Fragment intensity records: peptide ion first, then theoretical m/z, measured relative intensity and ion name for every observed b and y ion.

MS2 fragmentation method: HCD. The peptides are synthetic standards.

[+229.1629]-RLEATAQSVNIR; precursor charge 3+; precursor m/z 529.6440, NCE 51
175.119 100 y1
193.639 30 b1²⁺
288.203 14 y2
314.703 48 b3²⁺
350.221 11 b4²⁺
386.271 14 b1
400.745 16 b5²⁺
402.246 19 y3
436.264 22 b6²⁺
500.293 36 b7²⁺
501.314 17 y4
543.809 8 b8²⁺
588.346 34 y5
628.398 14 b3
716.405 17 y6
787.442 13 y7
800.483 8 b5
871.520 8 b6
959.527 4 y9

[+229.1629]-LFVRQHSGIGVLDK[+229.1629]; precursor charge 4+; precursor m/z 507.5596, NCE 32
246.155 1 y2²⁺
302.697 9 y3²⁺
343.254 1 b1
366.552 1 b7³⁺
376.276 36 y1
385.563 6 y9³⁺
423.254 2 b9³⁺
442.261 27 b10³⁺
475.284 4 b11³⁺
491.303 85 y2
505.809 4 b6²⁺
549.325 2 b7²⁺
551.321 2 b13³⁺
577.835 19 b8²⁺
604.387 39 y3
634.377 13 b9²⁺
662.888 100 b10²⁺
703.455 2 y4
712.422 50 b11²⁺
760.477 3 y5
768.964 2 b12²⁺
769.454 2 y12²⁺

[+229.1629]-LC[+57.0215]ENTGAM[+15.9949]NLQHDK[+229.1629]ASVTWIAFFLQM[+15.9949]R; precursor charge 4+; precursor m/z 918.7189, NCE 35
175.119 50 y1
343.254 38 b1
450.213 17 y3
503.285 12 b2
563.297 29 y4
632.328 25 b3
648.364 8 y14³⁺
696.352 12 b14³⁺
710.365 42 y5
720.031 25 b15³⁺
746.370 42 b4
749.042 29 b16³⁺
782.065 21 b17³⁺
815.747 50 b18³⁺
847.418 58 b5
850.788 12 y19³⁺
857.434 67 y6
877.773 29 b19³⁺
904.440 54 b6
915.468 29 b20³⁺
928.471 100 y7
939.147 25 b21³⁺
972.042 8 y14²⁺
975.477 88 b7
1029.556 25 y15²⁺
1041.555 50 y8
1098.085 29 y16²⁺
1162.115 17 y17²⁺
1172.593 38 b17²⁺
1223.117 12 b18²⁺
1227.634 17 y9
1236.555 17 b9
1328.682 21 y10

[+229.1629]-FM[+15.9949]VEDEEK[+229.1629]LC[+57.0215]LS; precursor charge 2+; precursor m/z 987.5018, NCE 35
377.239 100 b1
379.165 5 y3
524.274 29 b2
623.342 12 b3
676.334 5 y9²⁺
741.881 40 b8²⁺
798.423 33 b9²⁺
849.507 55 y5
867.412 28 b5
878.439 67 b10²⁺
934.981 36 b11²⁺
978.549 53 y6
996.455 8 b6
1107.592 88 y7
1125.497 15 b7
1222.619 48 y8
1351.661 43 y9
1450.730 29 y10
1597.765 5 y11
1755.870 31 b10